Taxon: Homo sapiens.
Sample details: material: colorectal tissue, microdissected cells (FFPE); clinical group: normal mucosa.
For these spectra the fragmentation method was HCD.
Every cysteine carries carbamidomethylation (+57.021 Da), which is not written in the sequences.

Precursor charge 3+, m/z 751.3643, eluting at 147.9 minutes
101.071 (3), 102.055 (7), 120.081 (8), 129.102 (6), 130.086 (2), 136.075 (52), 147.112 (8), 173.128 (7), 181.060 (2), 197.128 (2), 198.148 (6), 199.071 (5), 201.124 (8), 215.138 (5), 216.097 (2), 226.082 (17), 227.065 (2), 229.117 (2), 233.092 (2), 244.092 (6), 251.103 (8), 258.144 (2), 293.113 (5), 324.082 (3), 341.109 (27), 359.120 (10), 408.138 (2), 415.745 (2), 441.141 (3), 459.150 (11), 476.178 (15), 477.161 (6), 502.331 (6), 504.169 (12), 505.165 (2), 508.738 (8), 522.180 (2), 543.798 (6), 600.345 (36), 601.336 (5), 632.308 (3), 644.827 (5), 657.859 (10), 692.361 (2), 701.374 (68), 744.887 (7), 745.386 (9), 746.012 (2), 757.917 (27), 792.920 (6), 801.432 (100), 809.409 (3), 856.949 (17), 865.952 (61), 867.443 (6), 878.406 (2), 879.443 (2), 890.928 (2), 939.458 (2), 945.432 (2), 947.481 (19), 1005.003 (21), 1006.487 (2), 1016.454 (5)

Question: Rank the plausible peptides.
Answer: ENDYESISDLQQGRDITRL
Probability: 0.99

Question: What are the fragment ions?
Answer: 502.331: y4; 415.745: y7^2+; 543.798: y9^2+; 600.345: y10^2+; 657.859: y11^2+; 701.374: y12^2+; 757.917: y13^2+; 801.432: y14^2+; 865.952: y15^2+; 947.481: y16^2+; 1005.003: y17^2+; 244.092: b2; 359.120: b3; 522.180: b4; 792.920: y14-17^2+; 856.949: y15-18^2+; 226.082: b2-18; 227.065: b2-17; 341.109: b3-18; 504.169: b4-18; 102.055: a1; 216.097: a2; 173.128: SI-28 internal; 197.128: IT-18 internal; 201.124: SI internal; 215.138: IT internal; 229.117: DL internal; 293.113: YE internal; 408.138: DYE internal; 101.071: Imm-Q; 136.075: Imm-Y

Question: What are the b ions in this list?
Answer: b2, b3 and b4.